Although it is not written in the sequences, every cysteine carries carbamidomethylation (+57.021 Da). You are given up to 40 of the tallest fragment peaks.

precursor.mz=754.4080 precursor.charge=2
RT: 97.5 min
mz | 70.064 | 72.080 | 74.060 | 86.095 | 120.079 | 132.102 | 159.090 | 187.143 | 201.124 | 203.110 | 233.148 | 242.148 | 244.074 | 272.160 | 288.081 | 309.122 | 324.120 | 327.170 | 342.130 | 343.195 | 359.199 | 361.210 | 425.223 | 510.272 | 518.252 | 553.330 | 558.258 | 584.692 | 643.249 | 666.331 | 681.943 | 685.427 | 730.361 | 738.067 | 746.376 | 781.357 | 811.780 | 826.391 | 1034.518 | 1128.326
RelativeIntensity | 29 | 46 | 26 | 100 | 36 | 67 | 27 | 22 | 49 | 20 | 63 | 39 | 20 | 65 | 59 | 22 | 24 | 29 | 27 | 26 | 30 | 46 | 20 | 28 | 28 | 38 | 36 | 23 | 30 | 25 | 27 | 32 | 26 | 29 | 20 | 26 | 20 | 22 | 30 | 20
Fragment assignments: 132.102 -> y1 +L | 233.148 -> y2 +T | 361.210 -> y3 +Q | 201.124 -> b2 +SL | 272.160 -> b3 +A | 1034.518 -> b9 | 343.195 -> y3-H2O | 553.330 -> internal PIIQT | 70.064 -> Imm-P | 74.060 -> Imm-T | 86.095 -> Imm-L/I | 120.079 -> Imm-F
Best hit: SLAFYNQPIIQTL - 0.99
Mods: none
Molecular formula: C71H110N16O20
Calculated mass: 1506.8082 Da
Organism: Haloferax mediterranei
Observed mass: 1506.801 Da
Termini: one end was not made by the enzyme
Order not shown by the fragments: S1-L2, F4-I9

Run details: Taxon: Haloferax mediterranei ATCC 33500. Sample conditions: strain: R-4 (ATCC 33500); material: membrane fraction (detergent micelles); genotype: wild type; treatment: anaerobic with 50 mM nitrate (denitrifying); time: 6 days anaerobic incubation; medium: 20% salt water with 0.5% yeast extract; extract: Triton X-100 solubilised membrane proteins; method: reversed-phase peptide LC, positive ESI QTOF, Auto MS/MS. The digest was prepared with trypsin. Ions fragmented via CID.